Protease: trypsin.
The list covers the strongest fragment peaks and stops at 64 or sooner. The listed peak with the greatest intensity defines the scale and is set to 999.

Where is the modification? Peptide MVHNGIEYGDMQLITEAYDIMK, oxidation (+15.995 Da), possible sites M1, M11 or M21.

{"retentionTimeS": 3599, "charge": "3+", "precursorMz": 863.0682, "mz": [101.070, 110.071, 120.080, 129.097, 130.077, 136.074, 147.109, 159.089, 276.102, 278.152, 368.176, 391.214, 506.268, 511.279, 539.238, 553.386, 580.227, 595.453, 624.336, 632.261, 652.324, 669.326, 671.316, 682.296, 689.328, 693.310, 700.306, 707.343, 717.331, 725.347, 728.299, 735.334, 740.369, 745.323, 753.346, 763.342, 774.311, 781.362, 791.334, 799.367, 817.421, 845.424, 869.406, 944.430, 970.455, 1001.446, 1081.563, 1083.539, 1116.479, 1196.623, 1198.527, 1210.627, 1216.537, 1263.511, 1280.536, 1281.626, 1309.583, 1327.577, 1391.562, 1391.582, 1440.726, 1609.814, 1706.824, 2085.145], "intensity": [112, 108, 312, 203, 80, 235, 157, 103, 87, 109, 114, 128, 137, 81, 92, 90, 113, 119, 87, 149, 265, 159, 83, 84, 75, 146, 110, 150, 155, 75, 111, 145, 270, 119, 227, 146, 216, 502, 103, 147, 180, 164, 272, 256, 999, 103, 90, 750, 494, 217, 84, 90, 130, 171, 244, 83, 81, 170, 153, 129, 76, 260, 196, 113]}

Checked against b6 at 652.324, b7 at 781.362 and b10 at 1116.479: M11 fits, no fit for M1. The assignment to M11 agrees with y7 at 869.406, y8 at 970.455 and y9 at 1083.539, while the assignment to M21 does not. Modified at M11: MVHNGIEYGDM[Oxidation]QLITEAYDIMK.

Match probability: 99%
Peak labels: {"imm Q": 101.070, "imm H": 110.071, "imm Y": 136.074, "internal-M[Oxidation]Q": 276.102, "y2": 278.152, "b3": 368.176, "y4": 506.268, "b5": 539.238, "b11(2+)": 632.261, "b6": 652.324, "y5": 669.326, "y6": 740.369, "b7": 781.362, "y7": 869.406, "b8": 944.430, "y8": 970.455, "b9": 1001.446, "y9": 1083.539, "b10": 1116.479, "y10": 1196.623, "b11": 1263.511, "b12-CH4SO": 1327.577, "b12": 1391.562}